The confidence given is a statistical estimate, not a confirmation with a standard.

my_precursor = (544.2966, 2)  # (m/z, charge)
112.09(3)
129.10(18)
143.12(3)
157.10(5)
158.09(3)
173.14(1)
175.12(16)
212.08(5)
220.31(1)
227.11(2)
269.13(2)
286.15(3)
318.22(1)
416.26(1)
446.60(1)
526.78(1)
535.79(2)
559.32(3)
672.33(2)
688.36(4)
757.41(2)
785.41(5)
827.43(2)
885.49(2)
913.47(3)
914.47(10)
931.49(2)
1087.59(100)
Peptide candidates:
  GVSREE[Methyl]IQR: fairly high
Formula: C44H78N16O16
Calculated mass: 1086.5782 Da
Bond coverage: 6 of 8
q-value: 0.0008
Protein match: Elongation factor Tu (tuf, P33166)
Location: 283-291
Neutral mass: 1086.579 Da
Fragment ions:
175.12  y1 +R
416.26  y3 +IQ
559.32  y4 +E[Methyl]
688.36  y5 +E
931.49  y7 +SR
157.10  b2 +GV
672.33  b6
785.41  b7 +I
913.47  b8 +Q
158.09  y1-NH3
286.15  y2-NH3
827.43  y6-NH3
914.47  y7-NH3
129.10  a2
1087.59  prec
112.09  imm(R-NH3)

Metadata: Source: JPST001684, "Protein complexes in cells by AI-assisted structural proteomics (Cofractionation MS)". The sample was prepared from Bacillus subtilis subsp. subtilis str. 168. Sample conditions: strain: 168. For digestion, trypsin was used. Mass spectrometer used: Q Exactive.